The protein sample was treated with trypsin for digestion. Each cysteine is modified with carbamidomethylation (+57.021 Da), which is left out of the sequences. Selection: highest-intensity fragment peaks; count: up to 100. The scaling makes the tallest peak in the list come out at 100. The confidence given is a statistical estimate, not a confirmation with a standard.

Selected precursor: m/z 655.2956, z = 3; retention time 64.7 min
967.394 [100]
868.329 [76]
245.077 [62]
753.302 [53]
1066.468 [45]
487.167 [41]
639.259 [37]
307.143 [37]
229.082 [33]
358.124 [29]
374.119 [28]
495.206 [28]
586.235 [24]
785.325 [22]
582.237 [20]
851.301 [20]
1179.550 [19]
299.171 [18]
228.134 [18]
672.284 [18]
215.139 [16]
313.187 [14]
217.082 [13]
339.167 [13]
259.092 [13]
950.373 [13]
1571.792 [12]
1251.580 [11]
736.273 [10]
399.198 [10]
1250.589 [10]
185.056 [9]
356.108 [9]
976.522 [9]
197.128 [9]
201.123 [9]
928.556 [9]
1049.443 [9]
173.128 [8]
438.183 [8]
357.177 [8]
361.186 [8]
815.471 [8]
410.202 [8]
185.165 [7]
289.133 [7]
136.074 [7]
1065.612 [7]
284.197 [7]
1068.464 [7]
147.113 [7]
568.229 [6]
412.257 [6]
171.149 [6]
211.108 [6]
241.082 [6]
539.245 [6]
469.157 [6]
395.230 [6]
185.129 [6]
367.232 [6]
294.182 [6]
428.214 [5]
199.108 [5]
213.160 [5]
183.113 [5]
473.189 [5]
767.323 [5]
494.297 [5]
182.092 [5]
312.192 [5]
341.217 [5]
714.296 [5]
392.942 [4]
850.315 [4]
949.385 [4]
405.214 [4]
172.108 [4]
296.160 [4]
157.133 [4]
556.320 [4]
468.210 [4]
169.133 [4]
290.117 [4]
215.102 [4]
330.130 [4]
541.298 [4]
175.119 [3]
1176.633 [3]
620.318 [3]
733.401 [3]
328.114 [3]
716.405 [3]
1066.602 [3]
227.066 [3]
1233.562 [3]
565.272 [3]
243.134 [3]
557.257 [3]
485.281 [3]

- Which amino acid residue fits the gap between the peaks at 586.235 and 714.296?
  Gap: 128.061 | Match: glutamine (Q) | Residue mass: 128.059

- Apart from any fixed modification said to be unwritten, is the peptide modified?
  Yes - acetylation on the N-terminus.

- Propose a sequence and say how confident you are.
  (+42.01)-ADEEVQALVVDNGSGMCK
Confidence in the match: 99%

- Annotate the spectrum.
  147.113 [y(1)]; 307.143 [y(2)]; 438.183 [y(3)]; 495.206 [y(4)]; 582.237 [y(5)]; 639.259 [y(6)]; 753.302 [y(7)]; 868.329 [y(8)]; 967.394 [y(9)]; 1066.468 [y(10)]; 1179.550 [y(11)]; 1250.589 [y(12)]; 229.082 [b(2)]; 358.124 [b(3)]; 487.167 [b(4)]; 586.235 [b(5)]; 714.296 [b(6)]; 785.325 [b(7)]; 289.133 [y(2)-H2O]; 290.117 [y(2)-NH3]; 736.273 [y(7)-NH3]; 850.315 [y(8)-H2O]; 851.301 [y(8)-NH3]; 949.385 [y(9)-H2O]; 950.373 [y(9)-NH3]; 1049.443 [y(10)-NH3]; 1233.562 [y(12)-NH3]; 469.157 [b(4)-H2O]; 568.229 [b(5)-H2O]; 767.323 [b(7)-H2O]; 330.130 [a(3)]; 157.133 [AL-CO internal]; 185.129 [AL internal]; 185.165 [LV-CO internal]; 213.160 [LV internal]; 215.102 [VD internal]; 217.082 [DE-CO internal]; 227.066 [DE-H2O internal]; 228.134 [VQ internal]; 241.082 [EE-H2O internal]; 245.077 [DE internal]; 259.092 [EE internal]; 284.197 [ALV internal]; 299.171 [VQA internal]; 313.187 [QAL internal]; 339.167 [EVQ-H2O internal]; 356.108 [DEE-H2O internal]; 357.177 [EVQ internal]; 374.119 [DEE internal]; 412.257 [VQAL internal]; 428.214 [EVQA internal]; 473.189 [DEEV internal]

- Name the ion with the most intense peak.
  m/z 967.394 is identified as y(9), representing the last 9 residues (VDNGSGMCK), charge 1+.

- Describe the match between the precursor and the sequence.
  Against the calculated m/z of 655.2960, the error is -0.7 ppm.